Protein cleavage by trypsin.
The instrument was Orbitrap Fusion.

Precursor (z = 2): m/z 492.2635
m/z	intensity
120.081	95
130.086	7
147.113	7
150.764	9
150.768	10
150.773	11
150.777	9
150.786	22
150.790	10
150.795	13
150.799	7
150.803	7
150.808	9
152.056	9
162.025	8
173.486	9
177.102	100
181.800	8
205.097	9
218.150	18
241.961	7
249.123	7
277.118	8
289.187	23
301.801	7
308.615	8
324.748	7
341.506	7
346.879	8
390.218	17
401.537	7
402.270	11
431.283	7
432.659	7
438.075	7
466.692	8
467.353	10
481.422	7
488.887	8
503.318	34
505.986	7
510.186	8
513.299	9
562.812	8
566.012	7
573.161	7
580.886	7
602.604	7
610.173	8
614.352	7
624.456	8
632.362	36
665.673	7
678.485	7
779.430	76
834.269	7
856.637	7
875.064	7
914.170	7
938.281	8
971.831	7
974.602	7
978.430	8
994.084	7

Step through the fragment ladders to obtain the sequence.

Taking the precursor at m/z 492.2635 with its charge of 2+, we get a neutral mass of 982.512 Da.

y-ion series, C-terminus onward, starting at 19.018 (water plus a proton):
y1 147.113: +128.095 = K
y2 218.150: +71.037 = A
y3 289.187: +71.037 = A
y4 402.270: +113.083 = L/I
y5 503.318: +101.048 = T
y6 632.362: +129.044 = E
y7 779.430: +147.068 = F
Going from the last y ion to the whole peptide (MH+): 204.09 = a gap consistent with F + G

From these steps alone: <204.09>FETLAAK. I and L are not distinguished.

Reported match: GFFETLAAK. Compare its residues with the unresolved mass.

The gap of 204.09 is GF, calculated 204.090.
The whole peptide comes to 982.512 Da, against 982.512 measured.

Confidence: very strong
Fragment ions: a2 at 177.102, imm F at 120.081, y7 at 779.430, y6 at 632.362, y5 at 503.318, y3 at 289.187, y2 at 218.150, y7^2 at 390.218, y4 at 402.270, b2 at 205.097, int(FE) at 277.118, int(FE-28) at 249.123, y1 at 147.113, y1-17 at 130.086, y6-18 at 614.352